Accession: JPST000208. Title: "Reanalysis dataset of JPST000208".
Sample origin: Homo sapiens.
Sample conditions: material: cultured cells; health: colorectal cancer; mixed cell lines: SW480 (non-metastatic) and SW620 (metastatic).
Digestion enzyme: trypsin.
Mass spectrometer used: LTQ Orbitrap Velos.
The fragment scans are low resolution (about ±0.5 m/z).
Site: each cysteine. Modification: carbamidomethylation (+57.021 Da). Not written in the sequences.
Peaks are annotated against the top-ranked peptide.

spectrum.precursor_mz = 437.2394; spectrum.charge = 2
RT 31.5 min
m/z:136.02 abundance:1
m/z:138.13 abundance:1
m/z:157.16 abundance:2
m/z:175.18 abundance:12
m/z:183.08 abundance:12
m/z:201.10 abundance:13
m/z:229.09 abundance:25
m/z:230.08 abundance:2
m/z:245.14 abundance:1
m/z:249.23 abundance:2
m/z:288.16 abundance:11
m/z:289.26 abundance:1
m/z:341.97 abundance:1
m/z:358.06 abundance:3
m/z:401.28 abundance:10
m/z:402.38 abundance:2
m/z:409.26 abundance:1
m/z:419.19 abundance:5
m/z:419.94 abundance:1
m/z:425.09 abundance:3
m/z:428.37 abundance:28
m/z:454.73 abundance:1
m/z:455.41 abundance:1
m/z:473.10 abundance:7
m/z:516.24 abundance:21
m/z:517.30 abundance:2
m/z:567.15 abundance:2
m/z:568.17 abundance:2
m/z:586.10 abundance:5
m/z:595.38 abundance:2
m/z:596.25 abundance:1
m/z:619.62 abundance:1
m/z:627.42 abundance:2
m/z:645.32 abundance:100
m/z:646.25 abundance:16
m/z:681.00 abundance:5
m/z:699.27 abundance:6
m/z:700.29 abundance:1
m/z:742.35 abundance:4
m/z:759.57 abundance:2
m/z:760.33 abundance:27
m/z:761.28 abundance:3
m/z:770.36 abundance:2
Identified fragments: {"y1-H2O": 157.16, "y1": 175.18, "a2": 201.10, "b2": 229.09, "y2": 288.16, "b3": 358.06, "y3": 401.28, "y3 M+1": 402.38, "prec-H2O 2+": 428.37, "b4": 473.10, "y4": 516.24, "y4 M+1": 517.30, "b5-H2O": 568.17, "b5": 586.10, "y5-H2O": 627.42, "y5": 645.32, "y5 M+1": 646.25, "b6": 699.27, "b6 M+1": 700.29}
Call: DLEDLLR [99%]
PTMs: none; Formula: C37H64N10O14; Theoretical neutral mass: 872.4603 Da; Mass error: +4.5 ppm; Backbone bonds with an ion: 5 of 6; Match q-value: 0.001